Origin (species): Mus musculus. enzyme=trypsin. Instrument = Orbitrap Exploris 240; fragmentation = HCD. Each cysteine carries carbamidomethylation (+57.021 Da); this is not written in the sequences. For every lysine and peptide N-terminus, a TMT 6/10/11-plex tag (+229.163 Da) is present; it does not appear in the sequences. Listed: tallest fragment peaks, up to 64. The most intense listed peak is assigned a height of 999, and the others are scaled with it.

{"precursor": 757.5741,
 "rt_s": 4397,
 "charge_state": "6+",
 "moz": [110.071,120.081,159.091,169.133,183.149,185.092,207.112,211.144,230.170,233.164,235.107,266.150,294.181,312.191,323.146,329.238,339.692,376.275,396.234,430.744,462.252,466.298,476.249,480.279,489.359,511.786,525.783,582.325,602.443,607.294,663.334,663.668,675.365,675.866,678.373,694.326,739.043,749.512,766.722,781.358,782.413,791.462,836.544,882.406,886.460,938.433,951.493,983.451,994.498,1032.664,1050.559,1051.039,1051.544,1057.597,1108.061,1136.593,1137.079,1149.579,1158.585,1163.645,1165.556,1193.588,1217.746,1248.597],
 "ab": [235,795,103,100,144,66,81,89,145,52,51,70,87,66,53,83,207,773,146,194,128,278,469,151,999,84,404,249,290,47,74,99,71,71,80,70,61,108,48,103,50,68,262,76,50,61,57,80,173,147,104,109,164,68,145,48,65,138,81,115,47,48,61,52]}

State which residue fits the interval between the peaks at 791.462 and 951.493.
Spacing 160.031 -> cysteine (C) with carbamidomethylation, residue mass 160.031.

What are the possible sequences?
VHPDLCVIWVDAHTDINTPLTTSSGNLHGQPVSFLLK (high)

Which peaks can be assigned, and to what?
376.275 = y1, 489.359 = y2, 602.443 = y3, 749.512 = y4, 836.544 = y5, 1032.664 = y7, 1217.746 = y9, 329.238 = b1, 466.298 = b2, 678.373 = b4, 339.692 = b4²⁺, 791.462 = b5, 396.234 = b5²⁺, 951.493 = b6, 476.249 = b6²⁺, 1050.559 = b7, 525.783 = b7²⁺, 1163.645 = b8, 582.325 = b8²⁺, 675.365 = b9²⁺, 782.413 = b11²⁺, 886.460 = b13²⁺, 994.498 = b15²⁺, 663.334 = b15³⁺, 1051.039 = b16²⁺, 1108.061 = b17²⁺, 739.043 = b17³⁺, 1158.585 = b18²⁺, 1149.579 = b18-H2O²⁺, 183.149 = int(PL-CO), 207.112 = int(SF-CO), 211.144 = int(PL), 235.107 = int(SF), 294.181 = int(TPL-H2O), 312.191 = int(TPL), 323.146 = int(HGQ), 110.071 = H immonium, 120.081 = F immonium, 159.091 = W immonium, 230.170 = tag ion, 663.668 = b15³⁺ isotope, 675.866 = b9²⁺ isotope, 1051.544 = b16²⁺ isotope

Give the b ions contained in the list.
b1, b2, b4, b5, b6, b7, b8, b9, b11, b13, b15, b16, b17 and b18.

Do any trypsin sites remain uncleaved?
There are none.